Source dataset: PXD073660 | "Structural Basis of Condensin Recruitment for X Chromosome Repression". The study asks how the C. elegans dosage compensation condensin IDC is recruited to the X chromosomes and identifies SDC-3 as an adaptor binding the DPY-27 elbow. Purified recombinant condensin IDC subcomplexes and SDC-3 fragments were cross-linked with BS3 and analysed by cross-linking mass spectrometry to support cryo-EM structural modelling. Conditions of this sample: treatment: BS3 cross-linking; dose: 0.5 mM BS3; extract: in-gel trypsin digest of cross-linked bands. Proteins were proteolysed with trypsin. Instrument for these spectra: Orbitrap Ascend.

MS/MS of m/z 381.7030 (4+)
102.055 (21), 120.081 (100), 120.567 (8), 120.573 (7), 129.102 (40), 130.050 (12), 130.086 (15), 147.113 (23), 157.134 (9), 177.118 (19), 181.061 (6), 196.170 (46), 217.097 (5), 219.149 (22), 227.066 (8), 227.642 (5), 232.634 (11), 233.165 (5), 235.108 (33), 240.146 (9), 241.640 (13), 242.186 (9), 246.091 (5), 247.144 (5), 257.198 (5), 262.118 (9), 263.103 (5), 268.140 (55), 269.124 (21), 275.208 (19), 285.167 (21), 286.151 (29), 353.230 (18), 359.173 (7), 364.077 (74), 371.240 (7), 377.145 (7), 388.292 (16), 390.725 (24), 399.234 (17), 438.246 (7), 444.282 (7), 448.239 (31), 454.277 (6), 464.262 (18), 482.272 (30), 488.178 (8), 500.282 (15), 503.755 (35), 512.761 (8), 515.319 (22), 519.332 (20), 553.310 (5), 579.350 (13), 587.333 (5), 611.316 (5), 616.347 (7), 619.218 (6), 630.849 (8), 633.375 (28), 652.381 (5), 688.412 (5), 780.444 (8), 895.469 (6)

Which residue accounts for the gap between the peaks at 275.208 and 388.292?
Gap 113.084: leucine or isoleucine (L/I), residue mass 113.084.

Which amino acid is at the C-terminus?
The residue is lysine (K).

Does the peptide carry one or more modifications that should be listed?
No modification to report.

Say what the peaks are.
147.113  y1 +K
275.208  y2 +K
388.292  y3 +L
519.332  y4 +M
633.375  y5 +N
780.444  y6 +F
390.725  y6^2
895.469  y7 +D
448.239  y7^2
512.761  y8^2 +E
286.151  b2 +ER
399.234  b3 +I
500.282  b4 +T
129.102  y1-H2O
130.086  y1-NH3
257.198  y2-H2O
616.347  y5-NH3
503.755  y8-H2O^2
268.140  b2-H2O
269.124  b2-NH3
482.272  b4-H2O
241.640  b4-H2O^2
611.316  b5-H2O
102.055  a1
371.240  a3
235.108  int DF-CO
242.186  int LK
246.091  int NM
262.118  int FN
263.103  int DF
359.173  int NML
377.145  int DFN
120.081  immonium F

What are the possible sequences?
ERITEDFNMLKK [0.99]

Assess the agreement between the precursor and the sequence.
Calc. m/z 381.7026, error +1.0 ppm.